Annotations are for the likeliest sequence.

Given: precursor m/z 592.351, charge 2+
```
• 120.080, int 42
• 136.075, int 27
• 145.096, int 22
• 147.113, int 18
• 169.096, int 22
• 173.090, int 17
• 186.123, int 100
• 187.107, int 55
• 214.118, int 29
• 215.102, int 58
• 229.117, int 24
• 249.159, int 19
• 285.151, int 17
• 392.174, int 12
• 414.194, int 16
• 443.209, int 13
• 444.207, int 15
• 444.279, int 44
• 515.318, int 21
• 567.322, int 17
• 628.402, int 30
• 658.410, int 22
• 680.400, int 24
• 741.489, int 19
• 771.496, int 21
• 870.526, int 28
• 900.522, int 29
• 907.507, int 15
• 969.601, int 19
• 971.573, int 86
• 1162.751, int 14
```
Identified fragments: y(1) = 147.113, y(4) = 444.279, y(5) = 515.318, y(6) = 628.402, y(7) = 741.489, y(8) = 870.526, y(9) = 969.601, b(2) = 215.102, b(4) = 443.209, y(5)-H2O 2+ = 249.159, a(2) = 187.107
Proposed sequence: DVVEILAPLSK
Estimated confidence: high, 99%
Other candidates: none close
Modifications: none
Calculated mass: 1182.6860 Da
Bond coverage: 7 of 10
Protein match: BED-type domain-containing protein (CELE_K09A11.1, Q21374)
Protein positions: 356-366
Observed mass: 1182.687 Da
Order not shown by the fragments: D1-V2, P8-S10

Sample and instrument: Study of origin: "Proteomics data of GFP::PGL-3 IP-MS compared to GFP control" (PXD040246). The sample was taken from Caenorhabditis elegans. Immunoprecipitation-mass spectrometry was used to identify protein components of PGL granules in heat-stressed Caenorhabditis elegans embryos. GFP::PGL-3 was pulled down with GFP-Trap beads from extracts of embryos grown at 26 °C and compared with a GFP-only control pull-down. Recorded for this sample: material: embryos; treatment: heat stress (26 °C); extract: GFP-Trap immunoprecipitation. Protease for the digest: trypsin. Run on Orbitrap Exploris 480, fragmented with HCD.